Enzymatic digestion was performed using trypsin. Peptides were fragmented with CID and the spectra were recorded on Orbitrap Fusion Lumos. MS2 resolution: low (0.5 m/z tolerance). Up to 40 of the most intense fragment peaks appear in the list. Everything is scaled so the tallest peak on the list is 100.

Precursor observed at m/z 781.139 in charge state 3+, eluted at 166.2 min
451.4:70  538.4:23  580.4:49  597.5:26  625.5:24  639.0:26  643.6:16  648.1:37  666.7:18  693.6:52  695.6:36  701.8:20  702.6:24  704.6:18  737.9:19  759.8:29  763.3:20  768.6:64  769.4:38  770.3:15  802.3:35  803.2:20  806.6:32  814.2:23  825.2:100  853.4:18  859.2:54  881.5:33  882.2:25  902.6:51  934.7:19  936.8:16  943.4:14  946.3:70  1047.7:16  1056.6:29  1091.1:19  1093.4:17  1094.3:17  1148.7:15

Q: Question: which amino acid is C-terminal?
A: K, lysine.

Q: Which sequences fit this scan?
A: (+304.21)-GPLEELLHTLQLLEK(+304.21)
ID confidence: 99%

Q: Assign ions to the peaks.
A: 825.2 b12 2+ | 946.3 b14 2+ | 451.4 y1 | 768.6 b11 2+ | 693.6 y3 | 580.4 y2 | 648.1 b9 2+ | 695.6 b10-H2O 2+ | 881.5 b13 2+ | 806.6 y4 | 1056.6 b7 | 597.5 b8 2+ | 639.0 b9-H2O 2+ | 934.7 y5 | 704.6 b10 2+ | 1047.7 y6 | 643.6 y8 2+ | 1148.7 y7